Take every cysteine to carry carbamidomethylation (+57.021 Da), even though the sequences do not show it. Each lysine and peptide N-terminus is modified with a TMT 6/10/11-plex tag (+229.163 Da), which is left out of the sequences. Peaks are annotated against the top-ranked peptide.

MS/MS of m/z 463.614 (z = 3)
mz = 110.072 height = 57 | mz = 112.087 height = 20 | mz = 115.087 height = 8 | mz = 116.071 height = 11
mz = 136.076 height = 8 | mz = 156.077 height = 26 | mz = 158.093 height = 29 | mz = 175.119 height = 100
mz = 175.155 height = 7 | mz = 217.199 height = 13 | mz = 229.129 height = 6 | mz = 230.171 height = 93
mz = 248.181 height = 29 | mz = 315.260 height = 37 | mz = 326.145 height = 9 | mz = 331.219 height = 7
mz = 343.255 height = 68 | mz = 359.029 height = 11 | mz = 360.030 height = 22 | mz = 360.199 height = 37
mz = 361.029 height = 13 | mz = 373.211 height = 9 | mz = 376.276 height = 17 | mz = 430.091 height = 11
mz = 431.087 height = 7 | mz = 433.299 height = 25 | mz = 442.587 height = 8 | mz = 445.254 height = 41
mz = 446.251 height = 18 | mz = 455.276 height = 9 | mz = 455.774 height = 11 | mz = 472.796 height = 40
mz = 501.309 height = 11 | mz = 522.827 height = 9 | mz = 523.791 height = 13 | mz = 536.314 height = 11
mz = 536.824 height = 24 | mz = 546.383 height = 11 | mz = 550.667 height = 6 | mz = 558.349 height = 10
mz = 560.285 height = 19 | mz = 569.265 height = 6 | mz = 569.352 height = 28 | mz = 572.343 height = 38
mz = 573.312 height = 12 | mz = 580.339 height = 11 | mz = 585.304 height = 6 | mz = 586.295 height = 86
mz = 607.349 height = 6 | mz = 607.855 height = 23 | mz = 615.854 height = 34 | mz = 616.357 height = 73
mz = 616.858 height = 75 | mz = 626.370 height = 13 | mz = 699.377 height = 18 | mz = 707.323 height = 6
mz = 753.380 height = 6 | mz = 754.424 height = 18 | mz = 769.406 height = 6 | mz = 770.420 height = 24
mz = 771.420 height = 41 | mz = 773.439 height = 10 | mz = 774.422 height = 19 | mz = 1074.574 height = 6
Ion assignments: 175.119 [y1] | 230.171 [tag ion] | 343.255 [b1] | 445.254 [y5] | 472.796 [b4++] | 572.343 [b7++] | 315.260 [a1] | 158.093 [y1-NH3] | 536.824 [b6++] | 607.855 [b8++] | 112.087 [imm(R-NH3)] | 560.285 [y6] | 523.791 [y8++] | 501.309 [b5++] | 229.129 [y2-NH3]
Assignment: IKEDGAAAR
Reliability: confident, 99%
PTMs: only the fixed ones | Formula: C54[13C]8H107N15[15N]2O18 | Calculated mass: 1387.8189 Da | Intensity explained: 38% | Organism: Rattus norvegicus | Neutral mass: 1387.820 Da

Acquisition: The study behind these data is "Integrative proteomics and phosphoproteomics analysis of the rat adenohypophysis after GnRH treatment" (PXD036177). The sample material stems from Rattus norvegicus. Experimental condition: material: adenohypophysis; multiplexed conditions: negative control and GnRH (gonadorelin) treated. Proteolysis: trypsin. The mass spectrometer used was Q Exactive HF, with HCD as the fragmentation method.